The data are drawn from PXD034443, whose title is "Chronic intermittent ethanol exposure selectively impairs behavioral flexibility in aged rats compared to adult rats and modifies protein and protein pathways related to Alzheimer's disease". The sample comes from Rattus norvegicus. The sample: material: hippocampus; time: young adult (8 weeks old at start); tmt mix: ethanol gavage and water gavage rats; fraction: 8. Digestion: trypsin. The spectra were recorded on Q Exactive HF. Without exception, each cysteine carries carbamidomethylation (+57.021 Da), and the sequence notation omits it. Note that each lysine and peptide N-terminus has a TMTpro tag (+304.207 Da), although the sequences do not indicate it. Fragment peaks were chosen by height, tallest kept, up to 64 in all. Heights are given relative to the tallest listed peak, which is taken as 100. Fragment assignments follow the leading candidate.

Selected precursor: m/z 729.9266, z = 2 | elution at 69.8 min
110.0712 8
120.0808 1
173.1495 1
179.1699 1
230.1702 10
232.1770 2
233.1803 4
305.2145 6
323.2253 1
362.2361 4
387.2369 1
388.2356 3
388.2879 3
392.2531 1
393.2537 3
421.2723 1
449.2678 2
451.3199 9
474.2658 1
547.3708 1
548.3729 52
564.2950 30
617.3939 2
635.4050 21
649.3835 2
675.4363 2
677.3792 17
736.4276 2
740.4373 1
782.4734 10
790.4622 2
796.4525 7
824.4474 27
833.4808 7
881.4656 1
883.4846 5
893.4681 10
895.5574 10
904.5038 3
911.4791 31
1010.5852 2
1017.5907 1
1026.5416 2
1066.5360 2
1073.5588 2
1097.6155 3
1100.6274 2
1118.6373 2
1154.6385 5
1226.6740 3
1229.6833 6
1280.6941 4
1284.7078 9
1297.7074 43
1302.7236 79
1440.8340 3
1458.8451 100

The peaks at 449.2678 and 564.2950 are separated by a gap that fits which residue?
The spacing comes out at 115.0272. That corresponds to aspartate (D), residue mass 115.0269.

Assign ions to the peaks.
[(120.08, "immonium F"), (305.21, "intact tag"), (362.24, "b1"), (421.27, "a2"), (449.27, "b2"), (451.32, "y1"), (548.37, "y2"), (564.30, "b3"), (617.39, "y3-H2O"), (635.41, "y3"), (649.38, "a4"), (677.38, "b4"), (782.47, "y4"), (796.45, "a5"), (824.45, "b5"), (883.48, "a6"), (893.47, "b6-H2O"), (895.56, "y5"), (911.48, "b6"), (1010.59, "y6"), (1097.62, "y7"), (1458.85, "p")]

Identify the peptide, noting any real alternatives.
GSDLFSPK
Confidence: confident
Probable co-eluting peptide: IGSLDNITHVPGGGNK, 3+, precursor 729.75. Ions: b4 675.44, y5 736.43, b5 790.46, y6 833.48, b6 904.50, b7 1017.59, b8 1118.64